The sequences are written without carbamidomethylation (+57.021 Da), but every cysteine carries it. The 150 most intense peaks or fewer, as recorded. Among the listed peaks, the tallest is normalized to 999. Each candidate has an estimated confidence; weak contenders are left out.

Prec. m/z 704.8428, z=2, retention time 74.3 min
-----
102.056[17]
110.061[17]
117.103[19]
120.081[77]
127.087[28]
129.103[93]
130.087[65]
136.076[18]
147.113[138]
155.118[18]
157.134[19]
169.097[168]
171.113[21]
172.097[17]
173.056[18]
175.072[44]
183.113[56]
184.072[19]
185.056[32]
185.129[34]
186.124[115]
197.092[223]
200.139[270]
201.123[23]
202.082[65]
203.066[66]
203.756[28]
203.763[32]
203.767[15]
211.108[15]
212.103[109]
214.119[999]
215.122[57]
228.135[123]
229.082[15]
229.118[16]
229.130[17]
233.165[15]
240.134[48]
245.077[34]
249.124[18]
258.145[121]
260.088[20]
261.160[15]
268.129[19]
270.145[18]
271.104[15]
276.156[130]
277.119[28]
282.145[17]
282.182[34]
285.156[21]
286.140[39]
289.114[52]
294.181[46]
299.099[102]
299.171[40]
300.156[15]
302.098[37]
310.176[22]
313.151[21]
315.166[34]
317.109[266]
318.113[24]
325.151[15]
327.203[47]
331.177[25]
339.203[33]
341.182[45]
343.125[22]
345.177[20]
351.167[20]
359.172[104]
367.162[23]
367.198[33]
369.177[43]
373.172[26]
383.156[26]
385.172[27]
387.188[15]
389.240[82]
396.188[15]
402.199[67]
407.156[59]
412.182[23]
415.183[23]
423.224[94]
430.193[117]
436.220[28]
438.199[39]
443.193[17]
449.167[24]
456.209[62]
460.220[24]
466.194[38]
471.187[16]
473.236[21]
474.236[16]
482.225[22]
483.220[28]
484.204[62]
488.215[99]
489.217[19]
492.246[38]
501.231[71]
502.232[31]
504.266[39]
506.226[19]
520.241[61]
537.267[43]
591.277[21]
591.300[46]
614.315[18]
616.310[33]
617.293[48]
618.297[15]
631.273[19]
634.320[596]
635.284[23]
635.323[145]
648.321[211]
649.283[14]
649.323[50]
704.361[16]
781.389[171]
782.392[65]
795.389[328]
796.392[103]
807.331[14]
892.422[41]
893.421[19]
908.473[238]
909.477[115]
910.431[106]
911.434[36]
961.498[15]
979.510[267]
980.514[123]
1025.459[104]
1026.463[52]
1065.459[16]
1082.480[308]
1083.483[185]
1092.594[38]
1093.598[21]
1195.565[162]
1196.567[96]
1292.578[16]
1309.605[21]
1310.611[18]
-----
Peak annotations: 147.113 is y1, 276.156 is y2, 423.224 is y3, 537.267 is y4, 634.320 is y5, 781.389 is y6, 910.431 is y7, 1025.459 is y8, 1082.480 is y9, 1195.565 is y10, 1309.605 is y11, 214.119 is b2, 327.203 is b3, 129.103 is y1-H2O, 130.087 is y1-NH3, 258.145 is y2-H2O, 520.241 is y4-NH3, 616.310 is y5-H2O, 617.293 is y5-NH3, 892.422 is y7-H2O, 1065.459 is y9-NH3, 1292.578 is y11-NH3, 197.092 is b2-NH3, 310.176 is b3-NH3, 367.198 is b4-NH3, 482.225 is b5-NH3, 186.124 is a2, 171.113 is int. LG, 173.056 is int. GD, 200.139 is int. NL-CO, 212.103 is int. PN, 228.135 is int. NL, 245.077 is int. DE, 249.124 is int. EF-CO, 277.119 is int. EF, 285.156 is int. NLG, 286.140 is int. LGD, 302.098 is int. GDE, 359.172 is int. FPN, 415.183 is int. LGDE, 449.167 is int. GDEF, 488.215 is int. EFPN, 102.056 is immonium E, 120.081 is immonium F, 215.122 is b2 isotope, 489.217 is int. EFPN isotope, 618.297 is y5-NH3 isotope, 635.323 is y5 isotope, 782.392 is y6 isotope, 893.421 is y7-H2O isotope, 911.434 is y7 isotope, 1026.463 is y8 isotope, 1083.483 is y9 isotope, 1196.567 is y10 isotope, 1310.611 is y11 isotope
Peptide candidates:
1. VNLGDEFPNFEK	secure, 99%
Mods: none
Calculated mass: 1407.6670 Da
Precursor error: +2.8 ppm
Intensity explained: 55%
Bonds covered: 11 of 11
Measured neutral mass: 1407.671 Da
Probable co-eluting peptide: DSNLALFGSDIEK, charge 2, m/z 704.85; its peaks: 203.066 is b2, 317.109 is b3, 389.240 is y3, 430.193 is b4, 501.231 is b5, 504.266 is y4, 591.300 is y5, 614.315 is b6, 648.321 is y6, 795.389 is y7, 908.473 is y8, 979.510 is y9, 1092.594 is y10

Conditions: The proteins were cleaved with trypsin. Instrument used: Q Exactive.